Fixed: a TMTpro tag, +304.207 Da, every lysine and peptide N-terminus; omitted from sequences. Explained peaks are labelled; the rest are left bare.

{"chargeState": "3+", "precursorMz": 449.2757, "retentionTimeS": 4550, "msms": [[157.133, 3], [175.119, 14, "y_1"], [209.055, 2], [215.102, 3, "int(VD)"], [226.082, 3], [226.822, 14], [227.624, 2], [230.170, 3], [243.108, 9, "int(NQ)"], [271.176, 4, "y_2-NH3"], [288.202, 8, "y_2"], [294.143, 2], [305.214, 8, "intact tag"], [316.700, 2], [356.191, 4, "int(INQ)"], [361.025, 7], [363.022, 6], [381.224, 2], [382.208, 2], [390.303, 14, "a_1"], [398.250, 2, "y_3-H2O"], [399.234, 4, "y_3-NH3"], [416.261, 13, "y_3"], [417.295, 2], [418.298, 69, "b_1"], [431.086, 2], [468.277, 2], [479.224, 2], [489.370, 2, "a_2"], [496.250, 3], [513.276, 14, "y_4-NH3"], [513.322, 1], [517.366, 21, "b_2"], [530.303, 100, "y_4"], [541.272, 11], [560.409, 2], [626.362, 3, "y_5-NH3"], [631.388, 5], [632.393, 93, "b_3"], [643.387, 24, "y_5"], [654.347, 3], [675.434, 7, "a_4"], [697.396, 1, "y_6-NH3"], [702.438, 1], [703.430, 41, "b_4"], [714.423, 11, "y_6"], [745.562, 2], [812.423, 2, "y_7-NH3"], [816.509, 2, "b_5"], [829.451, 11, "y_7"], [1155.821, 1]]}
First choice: LVDAINQLR
Certainty: 99%
Modified residues: only the fixed ones
Explained intensity: 85%
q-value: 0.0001

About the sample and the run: The digesting enzyme was trypsin. Acquisition was done on Orbitrap Fusion Lumos.